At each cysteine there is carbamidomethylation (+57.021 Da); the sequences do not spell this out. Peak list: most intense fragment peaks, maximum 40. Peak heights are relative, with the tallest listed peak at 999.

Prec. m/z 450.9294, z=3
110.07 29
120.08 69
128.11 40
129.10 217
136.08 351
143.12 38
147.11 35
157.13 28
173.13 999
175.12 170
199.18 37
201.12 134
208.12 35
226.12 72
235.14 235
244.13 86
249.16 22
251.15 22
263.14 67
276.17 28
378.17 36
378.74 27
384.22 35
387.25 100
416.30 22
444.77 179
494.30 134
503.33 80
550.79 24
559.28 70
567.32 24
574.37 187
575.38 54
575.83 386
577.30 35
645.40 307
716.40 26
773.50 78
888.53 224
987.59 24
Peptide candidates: {"SIYVDKAASLKR": "99%"}
Modified residues: none
Calculated mass: 1349.7667 Da
Bond coverage: 9 of 11
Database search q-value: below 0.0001
From protein: Large ribosomal subunit protein uL22 (rplV, A0A081V0Y1)
Ions assigned:
175.12 → y1 +R
416.30 → y3 +LK
503.33 → y4 +S
574.37 → y5 +A
645.40 → y6 +A
773.50 → y7 +K
387.25 → y7++
888.53 → y8 +D
444.77 → y8++
987.59 → y9 +V
494.30 → y9++
575.83 → y10++ +Y
384.22 → y10+++
201.12 → b2 +SI
378.74 → y7-NH3++
567.32 → y10-NH3++
173.13 → a2
235.14 → YV-CO internal
244.13 → DK internal
263.14 → YV internal
378.17 → YVD internal
136.08 → Imm-Y

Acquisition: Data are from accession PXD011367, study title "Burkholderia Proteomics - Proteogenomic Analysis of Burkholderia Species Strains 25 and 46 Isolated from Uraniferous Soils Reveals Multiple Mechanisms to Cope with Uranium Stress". Sample organism: Burkholderia sp. H5.7(2011). Sample details: strain: SRS-46; genome: SAMN08567954; material: cells; treatment: uranyl nitrate; dose: 1000 µM uranium; time: 1 day; medium: 4 M medium with 0.04% yeast extract. Digested with trypsin. Analysis was carried out on Q Exactive.